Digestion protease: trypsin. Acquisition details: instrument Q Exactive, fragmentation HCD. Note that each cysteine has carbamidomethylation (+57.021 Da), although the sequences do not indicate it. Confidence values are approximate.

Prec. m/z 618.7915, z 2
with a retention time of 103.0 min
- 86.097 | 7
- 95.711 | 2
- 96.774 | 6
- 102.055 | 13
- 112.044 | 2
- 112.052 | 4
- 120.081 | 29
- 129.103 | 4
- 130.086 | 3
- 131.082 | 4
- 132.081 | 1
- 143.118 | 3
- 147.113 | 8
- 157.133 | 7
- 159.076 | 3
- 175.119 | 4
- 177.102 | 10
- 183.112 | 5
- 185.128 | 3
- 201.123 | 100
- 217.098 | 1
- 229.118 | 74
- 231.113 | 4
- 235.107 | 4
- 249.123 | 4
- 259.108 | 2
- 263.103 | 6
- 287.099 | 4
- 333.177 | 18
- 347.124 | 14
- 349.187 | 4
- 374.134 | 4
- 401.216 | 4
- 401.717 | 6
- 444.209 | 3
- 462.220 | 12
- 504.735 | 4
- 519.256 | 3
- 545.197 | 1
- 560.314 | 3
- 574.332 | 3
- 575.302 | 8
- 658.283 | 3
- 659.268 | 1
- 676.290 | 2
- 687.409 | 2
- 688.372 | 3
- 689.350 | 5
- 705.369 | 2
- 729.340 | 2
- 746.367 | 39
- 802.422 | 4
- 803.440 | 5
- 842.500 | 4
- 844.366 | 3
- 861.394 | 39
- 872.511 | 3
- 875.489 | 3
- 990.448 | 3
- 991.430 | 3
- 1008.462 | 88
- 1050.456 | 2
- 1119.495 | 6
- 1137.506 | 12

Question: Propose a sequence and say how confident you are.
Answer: VEFDGNLEGEK
Posterior probability: 99%

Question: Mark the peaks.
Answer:
- 86.097: Imm-L/I
- 102.055: Imm-E
- 120.081: Imm-F
- 129.103: y_1-H2O
- 130.086: y_1-NH3
- 147.113: y_1
- 201.123: a_2
- 229.118: b_2
- 235.107: internal FD-CO
- 263.103: internal FD
- 287.099: internal DGN
- 333.177: y_3
- 444.209: y_4-H2O
- 462.220: y_4
- 504.735: y_9²⁺
- 575.302: y_5
- 689.350: y_6
- 729.340: y_7-NH3
- 746.367: y_7
- 844.366: y_8-NH3
- 861.394: y_8
- 990.448: y_9-H2O
- 991.430: y_9-NH3
- 1008.462: y_9
- 1119.495: y_10-H2O
- 1137.506: y_10

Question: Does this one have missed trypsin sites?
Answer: Zero.

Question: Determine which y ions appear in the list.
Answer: y1, y3, y4, y5, y6, y7, y8, y9 and y10.

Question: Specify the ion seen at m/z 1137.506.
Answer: m/z 1137.506 = y_10; the last 10 residues (EFDGNLEGEK), charge 1+.

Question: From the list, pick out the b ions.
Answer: b2.